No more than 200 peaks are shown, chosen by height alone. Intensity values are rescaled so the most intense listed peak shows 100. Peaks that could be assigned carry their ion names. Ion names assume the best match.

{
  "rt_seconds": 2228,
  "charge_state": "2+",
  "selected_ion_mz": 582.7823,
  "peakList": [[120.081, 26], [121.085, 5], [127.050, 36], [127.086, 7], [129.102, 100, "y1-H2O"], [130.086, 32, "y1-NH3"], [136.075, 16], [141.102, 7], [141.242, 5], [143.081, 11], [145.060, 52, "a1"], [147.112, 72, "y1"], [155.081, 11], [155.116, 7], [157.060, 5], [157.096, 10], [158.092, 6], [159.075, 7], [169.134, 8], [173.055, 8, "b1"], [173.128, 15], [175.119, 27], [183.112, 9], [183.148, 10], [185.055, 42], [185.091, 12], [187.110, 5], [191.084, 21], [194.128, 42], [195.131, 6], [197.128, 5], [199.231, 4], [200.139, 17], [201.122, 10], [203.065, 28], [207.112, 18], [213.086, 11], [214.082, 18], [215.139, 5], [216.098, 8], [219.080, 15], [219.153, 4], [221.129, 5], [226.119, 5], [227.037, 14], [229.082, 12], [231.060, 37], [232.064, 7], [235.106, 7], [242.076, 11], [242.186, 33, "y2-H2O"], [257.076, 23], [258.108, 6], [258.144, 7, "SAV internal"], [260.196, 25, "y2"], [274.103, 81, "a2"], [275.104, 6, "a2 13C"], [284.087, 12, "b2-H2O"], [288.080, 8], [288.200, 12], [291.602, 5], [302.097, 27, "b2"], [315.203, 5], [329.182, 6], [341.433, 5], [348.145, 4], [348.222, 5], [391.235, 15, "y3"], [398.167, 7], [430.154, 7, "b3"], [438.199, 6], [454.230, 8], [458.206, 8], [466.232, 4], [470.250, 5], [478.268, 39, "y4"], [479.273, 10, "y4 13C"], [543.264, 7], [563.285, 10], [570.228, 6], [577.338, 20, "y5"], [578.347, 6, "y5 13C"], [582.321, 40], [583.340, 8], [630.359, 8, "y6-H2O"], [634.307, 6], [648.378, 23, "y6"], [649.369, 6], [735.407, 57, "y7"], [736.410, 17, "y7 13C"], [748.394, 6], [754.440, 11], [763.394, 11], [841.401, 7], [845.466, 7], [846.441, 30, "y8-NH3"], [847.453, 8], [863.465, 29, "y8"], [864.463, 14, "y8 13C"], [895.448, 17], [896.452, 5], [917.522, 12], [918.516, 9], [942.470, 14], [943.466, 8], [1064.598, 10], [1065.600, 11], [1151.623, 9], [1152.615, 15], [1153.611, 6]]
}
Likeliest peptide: [+57.0215]-DEQSAVSMLK (85%)
Calculated monoisotopic mass: 1163.5492 Da
Matched intensity: 43%
Cleavages seen: 9 of 9
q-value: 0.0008
From protein: Spectrin beta chain, non-erythrocytic 1 (SPTBN1, Q01082)
Position in protein: 1623-1632
Measured neutral mass: 1163.550 Da
Stretches of unproven order: none

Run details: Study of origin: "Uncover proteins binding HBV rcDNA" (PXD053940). Taxon: Homo sapiens. Experimental condition: strain: HepG2-NTCP-K7; material: cell extract; time: 5 min; extract: streptavidin bead pull-down, urea elution. enzyme=trypsin. The measurements used Orbitrap Exploris 480 as the mass spectrometer and HCD for fragmentation.